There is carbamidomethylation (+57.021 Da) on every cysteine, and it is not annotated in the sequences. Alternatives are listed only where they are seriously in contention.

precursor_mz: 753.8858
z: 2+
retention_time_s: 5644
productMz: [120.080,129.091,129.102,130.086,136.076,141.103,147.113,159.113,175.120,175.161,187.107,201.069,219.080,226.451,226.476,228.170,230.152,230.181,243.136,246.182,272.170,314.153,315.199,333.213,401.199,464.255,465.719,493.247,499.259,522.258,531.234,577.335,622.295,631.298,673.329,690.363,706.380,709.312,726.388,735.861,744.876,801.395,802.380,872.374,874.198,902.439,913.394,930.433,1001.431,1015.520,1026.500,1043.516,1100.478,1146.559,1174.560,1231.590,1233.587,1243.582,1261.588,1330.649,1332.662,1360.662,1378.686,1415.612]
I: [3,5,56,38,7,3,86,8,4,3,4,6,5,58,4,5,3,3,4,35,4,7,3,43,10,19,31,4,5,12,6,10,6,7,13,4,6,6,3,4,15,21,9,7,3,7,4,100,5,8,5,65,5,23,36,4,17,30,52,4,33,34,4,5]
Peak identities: 147.113 -> y1, 246.182 -> y2, 333.213 -> y3, 464.255 -> y4, 577.335 -> y5, 706.380 -> y6, 499.259 -> y8 2+, 673.329 -> b5, 801.395 -> b6, 401.199 -> b6 2+, 930.433 -> b7, 465.719 -> b7 2+, 1043.516 -> b8, 522.258 -> b8 2+, 1174.560 -> b9, 1261.588 -> b10, 631.298 -> b10 2+, 1360.662 -> b11, 129.102 -> y1-H2O, 130.086 -> y1-NH3, 228.170 -> y2-H2O, 315.199 -> y3-H2O, 493.247 -> b4-NH3, 1026.500 -> b8-NH3, 1243.582 -> b10-H2O, 622.295 -> b10-H2O 2+, 902.439 -> a7, 1015.520 -> a8, 1146.559 -> a9, 1233.587 -> a10, 1332.662 -> a11, 744.876 -> p-H2O 2+, 159.113 -> int SV-CO, 187.107 -> int SV, 201.069 -> int MS-H2O, 219.080 -> int MS, 243.136 -> int EL, 136.076 -> immonium Y
Best match: [Gln->pyro-Glu]-QLREYQELMSVK (99%)
Mods: cyclisation to pyroglutamate on the N-terminus
Formula: C66H107N17O21S
Bond coverage: 8 of 11
Source protein: Keratin, type II cytoskeletal 7 (KRT7, P08729)
Organism: Homo sapiens
Residues the ladder does not order: Q1-E4

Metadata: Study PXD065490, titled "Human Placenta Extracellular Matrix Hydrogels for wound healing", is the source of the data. Sample: Homo sapiens. Proteins were digested with trypsin. Mass spectrometer used: Orbitrap Exploris 480.